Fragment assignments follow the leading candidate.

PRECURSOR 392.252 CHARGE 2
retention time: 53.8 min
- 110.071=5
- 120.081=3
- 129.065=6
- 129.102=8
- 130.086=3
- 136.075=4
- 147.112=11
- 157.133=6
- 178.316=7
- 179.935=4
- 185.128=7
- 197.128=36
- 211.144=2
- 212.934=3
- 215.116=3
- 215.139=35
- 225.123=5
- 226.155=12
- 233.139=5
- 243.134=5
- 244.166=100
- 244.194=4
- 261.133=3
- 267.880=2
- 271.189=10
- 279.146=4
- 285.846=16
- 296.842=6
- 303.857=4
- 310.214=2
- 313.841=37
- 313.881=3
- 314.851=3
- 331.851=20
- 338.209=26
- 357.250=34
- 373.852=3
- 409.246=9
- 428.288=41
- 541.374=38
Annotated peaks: y1-H2O+ (129.10), y1-NH3+ (130.09), y1+ (147.11), int LA-CO (157.13), int LA (185.13), int LP (211.14), a2+ (215.14), b2-H2O+ (225.12), y2-H2O+ (226.16), b2+ (243.13), y2+ (244.17), y5++ (271.19), b3-H2O+ (338.21), y3+ (357.25), b4-H2O+ (409.25), y4+ (428.29), y5+ (541.37)
Candidate: EILALPK
Probability correct: 95%
Modifications: none
Formula: C37H66N8O10
Share of listed intensity explained: 66%
Bond coverage: 5 of 6
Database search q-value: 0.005

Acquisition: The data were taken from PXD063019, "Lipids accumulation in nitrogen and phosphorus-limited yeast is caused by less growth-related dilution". The study covers Yarrowia lipolytica and Rhodotorula toruloides. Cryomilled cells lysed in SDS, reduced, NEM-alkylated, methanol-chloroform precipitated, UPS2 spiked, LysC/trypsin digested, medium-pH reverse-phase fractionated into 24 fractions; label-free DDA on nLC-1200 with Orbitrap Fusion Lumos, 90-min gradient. Recorded for this sample: strain: IFO0880; material: cells; method: label-free data-dependent acquisition, Orbitrap Fusion Lumos. Protease: trypsin. These are HCD spectra.